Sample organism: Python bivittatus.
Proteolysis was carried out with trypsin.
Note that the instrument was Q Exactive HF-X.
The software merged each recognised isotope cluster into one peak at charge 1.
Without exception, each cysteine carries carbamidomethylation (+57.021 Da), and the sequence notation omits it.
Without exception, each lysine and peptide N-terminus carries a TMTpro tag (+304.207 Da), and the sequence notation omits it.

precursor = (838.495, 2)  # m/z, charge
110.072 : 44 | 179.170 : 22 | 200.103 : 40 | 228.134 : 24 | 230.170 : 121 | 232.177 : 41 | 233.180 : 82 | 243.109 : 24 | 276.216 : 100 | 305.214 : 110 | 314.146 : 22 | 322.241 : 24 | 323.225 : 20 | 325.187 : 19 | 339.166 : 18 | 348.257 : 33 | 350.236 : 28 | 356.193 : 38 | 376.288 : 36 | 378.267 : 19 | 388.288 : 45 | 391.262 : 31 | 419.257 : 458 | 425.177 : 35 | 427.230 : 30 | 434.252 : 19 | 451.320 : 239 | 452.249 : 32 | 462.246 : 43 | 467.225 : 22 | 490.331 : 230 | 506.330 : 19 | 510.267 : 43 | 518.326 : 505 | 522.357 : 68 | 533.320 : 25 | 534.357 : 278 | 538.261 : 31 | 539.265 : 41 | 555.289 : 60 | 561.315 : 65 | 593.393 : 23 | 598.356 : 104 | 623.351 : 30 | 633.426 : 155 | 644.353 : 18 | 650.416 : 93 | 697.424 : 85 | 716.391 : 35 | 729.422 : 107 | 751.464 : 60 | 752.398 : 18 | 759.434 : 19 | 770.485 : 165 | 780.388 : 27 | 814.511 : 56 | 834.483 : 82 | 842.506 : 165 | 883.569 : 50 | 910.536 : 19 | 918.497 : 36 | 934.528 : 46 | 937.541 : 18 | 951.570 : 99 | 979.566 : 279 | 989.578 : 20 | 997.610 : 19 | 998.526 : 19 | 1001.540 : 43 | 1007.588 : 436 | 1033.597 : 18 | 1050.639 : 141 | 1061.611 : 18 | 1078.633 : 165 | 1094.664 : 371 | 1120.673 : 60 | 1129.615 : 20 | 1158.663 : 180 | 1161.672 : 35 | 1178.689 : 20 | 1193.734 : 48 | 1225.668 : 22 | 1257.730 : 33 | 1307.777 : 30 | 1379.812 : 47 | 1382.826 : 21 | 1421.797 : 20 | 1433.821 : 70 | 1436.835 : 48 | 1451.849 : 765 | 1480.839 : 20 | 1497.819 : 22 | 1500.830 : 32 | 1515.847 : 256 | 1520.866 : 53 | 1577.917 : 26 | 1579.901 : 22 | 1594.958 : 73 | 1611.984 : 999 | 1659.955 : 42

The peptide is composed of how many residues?
A total of 9 residues.

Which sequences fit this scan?
NVPNLHVM[Oxidation]K - very strong

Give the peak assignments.
110.072: immonium H, 305.214: cleaved tag, 325.187: internal PNL, 391.262: a1, 419.257: b1, 451.320: y1, 462.246: internal PNLH, 490.331: a2, 518.326: b2, 534.357: y2-CH4SO, 561.315: internal PNLHV, 598.356: y2, 633.426: y3-CH4SO, 697.424: y3, 729.422: b4, 770.485: y4-CH4SO, 814.511: a5, 834.483: y4, 842.506: b5, 883.569: y5-CH4SO, 951.570: a6, 979.566: b6, 997.610: y6-CH4SO, 1050.639: a7, 1061.611: y6, 1078.633: b7, 1094.664: y7-CH4SO, 1158.663: y7, 1161.672: b8-CH4SO, 1193.734: y8-CH4SO, 1225.668: b8, 1257.730: y8

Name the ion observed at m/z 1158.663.
At m/z 1158.663 the ion is y7, which denotes the last 7 residues (PNLHVMK), charge 1+.

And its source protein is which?
40S ribosomal protein S10 (RPS10, A0A9F2QBM3), residues 39 to 47.

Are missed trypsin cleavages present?
None.

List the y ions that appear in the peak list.
y1, y2, y3, y4, y6, y7 and y8.